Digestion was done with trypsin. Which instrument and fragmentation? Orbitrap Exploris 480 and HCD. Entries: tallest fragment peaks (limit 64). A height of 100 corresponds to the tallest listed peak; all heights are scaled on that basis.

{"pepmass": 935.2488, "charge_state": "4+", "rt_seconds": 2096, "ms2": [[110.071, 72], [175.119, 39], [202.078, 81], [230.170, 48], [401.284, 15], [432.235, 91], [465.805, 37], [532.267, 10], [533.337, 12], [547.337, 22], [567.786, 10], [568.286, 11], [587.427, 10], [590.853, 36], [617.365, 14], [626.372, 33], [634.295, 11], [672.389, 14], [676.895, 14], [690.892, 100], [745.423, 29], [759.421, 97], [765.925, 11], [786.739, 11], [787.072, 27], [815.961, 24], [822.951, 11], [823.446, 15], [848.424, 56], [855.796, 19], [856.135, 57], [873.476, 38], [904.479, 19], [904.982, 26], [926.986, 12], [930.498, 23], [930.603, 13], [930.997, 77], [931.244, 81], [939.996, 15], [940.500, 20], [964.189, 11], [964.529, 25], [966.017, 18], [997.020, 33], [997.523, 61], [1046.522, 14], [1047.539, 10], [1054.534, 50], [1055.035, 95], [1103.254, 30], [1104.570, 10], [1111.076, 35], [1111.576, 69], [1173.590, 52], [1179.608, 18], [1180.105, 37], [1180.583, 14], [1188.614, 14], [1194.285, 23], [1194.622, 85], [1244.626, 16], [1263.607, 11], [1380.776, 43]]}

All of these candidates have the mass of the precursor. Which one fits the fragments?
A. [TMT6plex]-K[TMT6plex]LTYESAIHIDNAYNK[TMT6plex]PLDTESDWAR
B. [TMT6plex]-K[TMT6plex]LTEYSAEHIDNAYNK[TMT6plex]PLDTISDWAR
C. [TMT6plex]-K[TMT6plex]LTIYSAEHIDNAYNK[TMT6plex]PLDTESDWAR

B
Ion types: b and y; matched: 9 for A, 33 for B and 6 for C.

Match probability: 99%
Assigned peaks:
110.071 Imm-H
175.119 y1
230.170 tag ion
401.284 b3++
432.235 y3
465.805 b4++
547.337 b5++
587.427 b1
590.853 b6++
617.365 b7-H2O++
626.372 b7++
634.295 y5
690.892 b8++
759.421 b9++
765.925 y11++
786.739 y18+++
787.072 y18+++ M+1
815.961 b10++
822.951 y12++
823.446 y12++ M+1
848.424 y7
855.796 b16+++
873.476 b11++
904.479 y13++
904.982 y13++ M+1
930.498 b12++
930.603 b4
930.997 precursor-NH3++++
931.244 precursor-NH3++++ M+1
939.996 y14++
940.500 y14++ M+1
964.189 b19+++
964.529 b19+++ M+1
966.017 b13++
997.020 y15++
997.523 y15++ M+1
1047.539 b14++
1054.534 y16++
1055.035 y16++ M+1
1104.570 b15++
1111.076 y17++
1111.576 y17++ M+1
1173.590 y10
1179.608 y18++
1180.105 y18++ M+1
1188.614 b25+++
1380.776 b8